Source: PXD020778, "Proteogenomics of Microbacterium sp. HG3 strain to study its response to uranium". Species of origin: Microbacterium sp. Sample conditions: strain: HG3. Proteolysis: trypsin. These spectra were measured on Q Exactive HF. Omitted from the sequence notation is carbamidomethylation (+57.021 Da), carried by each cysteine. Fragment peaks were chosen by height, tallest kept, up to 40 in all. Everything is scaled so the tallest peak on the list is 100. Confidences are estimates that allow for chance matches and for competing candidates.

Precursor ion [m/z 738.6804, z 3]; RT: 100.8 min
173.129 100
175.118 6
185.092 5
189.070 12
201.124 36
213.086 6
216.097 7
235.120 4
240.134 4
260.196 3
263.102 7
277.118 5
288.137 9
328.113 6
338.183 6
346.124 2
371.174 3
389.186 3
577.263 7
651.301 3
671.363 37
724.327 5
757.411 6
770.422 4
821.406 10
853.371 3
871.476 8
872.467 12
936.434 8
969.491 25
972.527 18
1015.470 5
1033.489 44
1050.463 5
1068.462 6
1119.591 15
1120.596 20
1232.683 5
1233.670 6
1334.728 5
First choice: LSGFGDFESQLPDGLM[Oxidation]DELK (99%)
Modifications: oxidation on M16
Theoretical neutral mass: 2213.0198 Da
Intensity explained: 61%
Cleavages seen: 10 of 19
Observed mass: 2213.019 Da
Peak labels:
173.129 → a2
185.092 → internal-PD-CO
201.124 → b2
213.086 → internal-PD
216.097 → internal-SQ
240.134 → b3-H2O
260.196 → y2
263.102 → internal-DF
277.118 → internal-FE
577.263 → b6
651.301 → y5
724.327 → b7
757.411 → y7-CH4SO
821.406 → y7
853.371 → b8
936.434 → y8
969.491 → y9-CH4SO
1015.470 → y9-H2O
1033.489 → y9
1068.462 → b10
Probably co-isolated: TVMGVFDETLFTTVPHVYR, charge 3, m/z 738.04; its peaks: y1 175.118, y2 338.183, b4 389.186, y5 671.363, y7 871.476, y8 972.527, y9 1119.591, y10 1232.683